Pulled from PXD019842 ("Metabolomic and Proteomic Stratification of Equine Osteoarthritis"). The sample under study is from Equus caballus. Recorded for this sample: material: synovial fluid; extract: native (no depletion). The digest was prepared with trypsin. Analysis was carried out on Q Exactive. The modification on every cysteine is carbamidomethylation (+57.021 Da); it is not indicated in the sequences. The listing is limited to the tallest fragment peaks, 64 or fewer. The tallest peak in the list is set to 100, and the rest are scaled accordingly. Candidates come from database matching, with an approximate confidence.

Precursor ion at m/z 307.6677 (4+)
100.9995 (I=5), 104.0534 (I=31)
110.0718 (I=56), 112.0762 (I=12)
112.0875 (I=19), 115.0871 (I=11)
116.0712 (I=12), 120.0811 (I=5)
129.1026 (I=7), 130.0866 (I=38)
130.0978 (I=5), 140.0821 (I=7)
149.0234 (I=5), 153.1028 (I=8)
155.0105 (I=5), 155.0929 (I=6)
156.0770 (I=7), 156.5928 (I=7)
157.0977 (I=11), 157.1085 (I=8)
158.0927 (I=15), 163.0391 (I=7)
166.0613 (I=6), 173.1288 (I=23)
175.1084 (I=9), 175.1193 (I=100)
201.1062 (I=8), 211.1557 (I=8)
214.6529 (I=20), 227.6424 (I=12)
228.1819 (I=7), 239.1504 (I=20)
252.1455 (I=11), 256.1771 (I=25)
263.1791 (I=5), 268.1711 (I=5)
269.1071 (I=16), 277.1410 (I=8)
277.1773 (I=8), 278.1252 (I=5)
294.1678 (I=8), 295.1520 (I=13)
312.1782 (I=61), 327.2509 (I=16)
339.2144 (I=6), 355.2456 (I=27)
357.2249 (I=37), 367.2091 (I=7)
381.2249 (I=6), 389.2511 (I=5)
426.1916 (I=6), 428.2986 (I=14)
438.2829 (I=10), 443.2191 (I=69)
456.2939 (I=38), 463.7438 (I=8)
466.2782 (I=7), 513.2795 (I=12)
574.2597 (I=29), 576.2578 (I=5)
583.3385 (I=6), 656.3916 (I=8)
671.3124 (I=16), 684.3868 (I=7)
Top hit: TTVRVPMMHR
Reliability: 0.99
Chemical formula: C51H90N18O13S2
Theoretical neutral mass: 1226.6376 Da
Precursor mass error: +3.3 ppm
Share of listed intensity explained: 62%
Bonds covered: 7 of 9
Neutral mass: 1226.642 Da
Residues whose order the peaks leave open: R4-V5
Ion assignments: y(1) (175.12) | y(3) (443.22) | y(2) (312.18) | immonium H (110.07) | TVRV internal (456.29) | TVR internal (357.22) | immonium M (104.05) | y(4) (574.26) | VRV internal (355.25) | VR internal (256.18) | immonium R-17 (112.09) | MH internal (269.11) | y(5) (671.31) | y(1)-17 (158.09) | y(2)-17 (295.15) | y(8)^2 (513.28) | a(2) (175.11) | y(1)-18 (157.11) | y(2)-18 (294.17) | y(7)^2 (463.74) | y(2)^2 (156.59) | VR-28 internal (228.18) | TVR-18 internal (339.21) | y(3)-17 (426.19)